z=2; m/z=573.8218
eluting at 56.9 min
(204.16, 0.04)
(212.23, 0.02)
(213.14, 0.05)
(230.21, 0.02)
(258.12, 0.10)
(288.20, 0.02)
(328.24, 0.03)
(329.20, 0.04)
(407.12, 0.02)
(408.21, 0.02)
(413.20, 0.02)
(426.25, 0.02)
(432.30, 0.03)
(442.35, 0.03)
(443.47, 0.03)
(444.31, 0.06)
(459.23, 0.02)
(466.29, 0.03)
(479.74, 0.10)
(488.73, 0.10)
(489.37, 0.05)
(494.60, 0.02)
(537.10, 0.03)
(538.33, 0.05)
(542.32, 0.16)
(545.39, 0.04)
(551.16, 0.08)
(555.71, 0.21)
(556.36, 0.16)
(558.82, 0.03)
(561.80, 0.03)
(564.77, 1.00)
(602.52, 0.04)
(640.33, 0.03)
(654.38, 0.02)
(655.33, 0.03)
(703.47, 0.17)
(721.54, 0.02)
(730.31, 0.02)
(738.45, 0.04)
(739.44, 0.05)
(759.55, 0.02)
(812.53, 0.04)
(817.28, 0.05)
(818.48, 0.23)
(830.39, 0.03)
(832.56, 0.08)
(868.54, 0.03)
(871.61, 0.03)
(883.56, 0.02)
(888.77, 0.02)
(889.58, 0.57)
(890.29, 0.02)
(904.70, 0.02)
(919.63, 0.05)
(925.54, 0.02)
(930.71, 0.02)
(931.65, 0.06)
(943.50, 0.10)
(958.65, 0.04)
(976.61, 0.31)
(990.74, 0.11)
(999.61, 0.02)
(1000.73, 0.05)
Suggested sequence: (+57.02)-VTGETITAIGK
Probability: 0.80
Lower-ranked matches: something unlisted 0.20
Precursor neutral mass: 1145.629 Da
Peak labels:
- y2, 204.16
- a2, 230.21
- b2, 258.12
- b4-H2O, 426.25
- b4, 444.31
- y5, 489.37
- b5, 545.39
- p-H2O^2, 564.77
- y6, 602.52
- b6-H2O, 640.33
- y7, 703.47
- b7, 759.55
- b8-H2O, 812.53
- b8, 830.39
- y8, 832.56
- y9-H2O, 871.61
- y9, 889.58
- b9-H2O, 925.54
- b9, 943.50
- y10, 990.74
- b10, 1000.73

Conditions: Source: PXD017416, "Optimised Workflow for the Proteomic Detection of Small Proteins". Sample origin: Bacillus subtilis subsp. subtilis str. 168. Experimental condition: strain: 168 trp+; material: cells; extract: trypsin digest; method: LTQ Orbitrap Elite, CID. Digestion: trypsin. Fragmentation = CID. Expect fragment mass errors of up to 0.5 m/z.